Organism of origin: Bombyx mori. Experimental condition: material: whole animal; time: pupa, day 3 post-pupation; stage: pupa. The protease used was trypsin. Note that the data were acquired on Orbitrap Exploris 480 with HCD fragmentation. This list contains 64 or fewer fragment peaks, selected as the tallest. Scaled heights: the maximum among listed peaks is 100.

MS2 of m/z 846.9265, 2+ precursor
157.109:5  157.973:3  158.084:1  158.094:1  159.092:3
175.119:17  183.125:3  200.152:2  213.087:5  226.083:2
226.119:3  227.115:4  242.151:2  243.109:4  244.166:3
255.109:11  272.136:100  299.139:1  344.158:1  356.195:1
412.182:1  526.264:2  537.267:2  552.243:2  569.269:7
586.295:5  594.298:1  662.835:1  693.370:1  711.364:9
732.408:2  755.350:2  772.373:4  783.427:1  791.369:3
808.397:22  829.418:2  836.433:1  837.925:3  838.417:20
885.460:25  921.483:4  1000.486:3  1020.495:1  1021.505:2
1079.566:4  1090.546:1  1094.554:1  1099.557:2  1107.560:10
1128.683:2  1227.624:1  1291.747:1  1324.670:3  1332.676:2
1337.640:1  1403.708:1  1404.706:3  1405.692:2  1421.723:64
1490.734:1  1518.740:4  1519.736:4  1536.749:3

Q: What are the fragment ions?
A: y1 175.119; y5 586.295; y6 772.373; y7 885.460; y8 1000.486; y9 1099.557; y10 1227.624; y11 1324.670; y11++ 662.835; y12 1421.723; y12++ 711.364; y13 1536.749; b2 272.136; b5 594.298; b6 693.370; b7 808.397; b8 921.483; b9 1107.560; b11 1332.676; b13 1518.740; y1-H2O 157.109; y1-NH3 158.094; y3-NH3 344.158; y5-NH3 569.269; y6-NH3 755.350; y12-H2O 1403.708; y12-NH3 1404.706; b2-NH3 255.109; b7-NH3 791.369; a9 1079.566; a13 1490.734; prec-H2O++ 837.925; prec-NH3++ 838.417; int(DP) 213.087; int(PQ) 226.119; int(PQGE) 412.182; int(PPQVD) 537.267; imm W 159.092; b13 isotope 1519.736

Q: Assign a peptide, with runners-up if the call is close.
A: RDPPQVDIWPQGER
ID confidence: 99%

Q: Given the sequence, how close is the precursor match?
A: Against the calculated m/z of 846.9263, the error is +0.3 ppm.